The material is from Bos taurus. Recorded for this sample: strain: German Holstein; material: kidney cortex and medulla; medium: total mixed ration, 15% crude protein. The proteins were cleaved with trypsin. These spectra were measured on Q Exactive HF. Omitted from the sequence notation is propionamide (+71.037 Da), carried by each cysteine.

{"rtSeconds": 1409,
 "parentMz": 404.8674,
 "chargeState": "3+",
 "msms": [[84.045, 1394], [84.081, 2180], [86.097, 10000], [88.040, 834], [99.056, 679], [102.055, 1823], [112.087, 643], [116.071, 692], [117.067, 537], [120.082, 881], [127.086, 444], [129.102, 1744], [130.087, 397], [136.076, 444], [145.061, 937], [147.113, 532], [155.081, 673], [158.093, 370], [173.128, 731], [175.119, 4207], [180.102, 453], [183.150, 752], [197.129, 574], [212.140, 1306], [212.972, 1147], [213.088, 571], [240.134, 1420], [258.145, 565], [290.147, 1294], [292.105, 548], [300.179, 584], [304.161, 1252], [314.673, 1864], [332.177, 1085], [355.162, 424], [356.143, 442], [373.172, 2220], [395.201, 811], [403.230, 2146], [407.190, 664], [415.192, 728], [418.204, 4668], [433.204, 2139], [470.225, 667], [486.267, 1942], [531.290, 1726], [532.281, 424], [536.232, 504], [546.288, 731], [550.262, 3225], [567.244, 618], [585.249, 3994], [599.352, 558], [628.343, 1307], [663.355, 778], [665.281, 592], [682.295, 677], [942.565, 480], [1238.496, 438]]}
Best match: KEDPDPLQDR (prob. 0.99)
Elemental formula: C50H81N15O20; Explained intensity: 58%; Cleavages seen: 8 of 9; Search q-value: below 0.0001; From protein: Protein FAM210A (FAM210A, Q05B67); Species: Bos taurus; Precursor neutral mass: 1211.580 Da; Stretches of unproven order: K1-E2
Peak annotations:
84.045: imm(E-H2O)
84.081: imm(K-NH3)
86.097: imm(L/I)
88.040: imm(D)
102.055: imm(E)
112.087: imm(R-NH3)
158.093: y1-NH3
175.119: y1
213.088: int. DP
240.134: b2-H2O
258.145: b2
290.147: y2
314.673: y5++
355.162: b3-H2O
356.143: b3-NH3
373.172: b3
418.204: y3
470.225: b4
531.290: y4
567.244: b5-H2O
585.249: b5
628.343: y5
665.281: b6-NH3
682.295: b6
Another precursor seems to contribute: KYDEELEER (3+, m/z 404.19): y2 304.161, b3 407.190, y3 433.204, b4 536.232, y4 546.288